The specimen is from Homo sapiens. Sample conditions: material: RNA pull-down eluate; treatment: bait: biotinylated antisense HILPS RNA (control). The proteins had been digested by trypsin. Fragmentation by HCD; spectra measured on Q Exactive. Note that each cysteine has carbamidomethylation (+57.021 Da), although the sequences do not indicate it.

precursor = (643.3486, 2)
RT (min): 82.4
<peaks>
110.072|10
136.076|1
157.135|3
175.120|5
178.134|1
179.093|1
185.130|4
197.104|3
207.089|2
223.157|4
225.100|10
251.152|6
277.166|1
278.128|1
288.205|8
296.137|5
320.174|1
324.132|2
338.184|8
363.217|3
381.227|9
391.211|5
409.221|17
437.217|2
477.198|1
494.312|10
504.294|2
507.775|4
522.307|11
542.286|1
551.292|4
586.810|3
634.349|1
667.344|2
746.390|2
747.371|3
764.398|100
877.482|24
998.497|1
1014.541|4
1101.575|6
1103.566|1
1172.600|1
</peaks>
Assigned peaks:
764.398: y6
877.482: y7
409.221: b4
522.307: b5
225.100: internal SH
110.072: imm. H
494.312: a5
381.227: a4
338.184: internal SHL
288.205: y2
251.152: internal HL
1101.575: y9
391.211: b4-H2O
296.137: internal ASH
175.120: y1
551.292: y9++
1014.541: y8
223.157: internal HL-CO
507.775: y8++
185.130: b2
197.104: internal SH-CO
157.135: a2
586.810: y10++
747.371: y6-NH3
667.344: y5
504.294: b5-H2O
746.390: y6-H2O
207.089: internal SH-H2O
634.349: precursor-H2O++
998.497: b9
278.128: internal ASH-H2O
320.174: internal SHL-H2O
477.198: internal PSYE
136.076: imm. Y
542.286: y9-H2O++
Peptide call: IASHLPSYELR [very high, 99%]
PTMs: none
Calculated mass: 1284.6826 Da
Precursor error: +0.0 ppm
Bonds covered: 8 of 10
Observed mass: 1284.683 Da
Cleavage: one end was not made by the enzyme
Order not fixed by the main ion series: S7-E9